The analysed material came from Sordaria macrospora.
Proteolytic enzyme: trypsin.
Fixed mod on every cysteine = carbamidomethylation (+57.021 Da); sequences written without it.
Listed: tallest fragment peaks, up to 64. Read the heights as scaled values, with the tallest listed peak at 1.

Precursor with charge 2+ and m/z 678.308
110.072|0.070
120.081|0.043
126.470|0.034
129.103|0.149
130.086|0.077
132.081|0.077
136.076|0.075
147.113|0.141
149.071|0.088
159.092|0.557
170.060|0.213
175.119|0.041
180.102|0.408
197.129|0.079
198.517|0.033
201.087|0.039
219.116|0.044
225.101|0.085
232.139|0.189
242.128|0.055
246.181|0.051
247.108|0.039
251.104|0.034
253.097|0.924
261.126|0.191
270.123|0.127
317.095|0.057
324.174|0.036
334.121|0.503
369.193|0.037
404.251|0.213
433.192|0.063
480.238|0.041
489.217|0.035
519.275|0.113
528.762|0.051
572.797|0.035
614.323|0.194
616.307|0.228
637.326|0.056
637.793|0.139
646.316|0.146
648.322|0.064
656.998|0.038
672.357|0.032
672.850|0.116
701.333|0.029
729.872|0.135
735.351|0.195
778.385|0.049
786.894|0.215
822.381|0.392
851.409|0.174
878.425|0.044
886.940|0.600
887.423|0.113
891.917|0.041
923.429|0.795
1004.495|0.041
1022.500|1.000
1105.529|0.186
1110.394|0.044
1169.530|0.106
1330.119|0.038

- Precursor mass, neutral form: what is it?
  (m/z − 1.00728) × 2 = 1354.601 Da.

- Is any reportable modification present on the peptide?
  Yes, it has oxidation on M2.

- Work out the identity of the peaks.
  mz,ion
147.113,y1
246.181,y2
404.251,y4
519.275,y5
648.322,y6
735.351,y7
822.381,y8
923.429,y9
1022.500,y10
1169.530,y11
334.121,b2
433.192,b3
129.103,y1-H2O
130.086,y1-NH3
1004.495,y10-H2O
1105.529,y11-CH4SO
270.123,b2-CH4SO
369.193,b3-CH4SO
646.316,prec-CH4SO^2
219.116,int. M(+15.99)V-CO
247.108,int. M(+15.99)V
159.092,immonium W

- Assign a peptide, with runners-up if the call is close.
  WM(+15.99)VTSSEDGTVK, probability 90%

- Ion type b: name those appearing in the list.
  b2 and b3.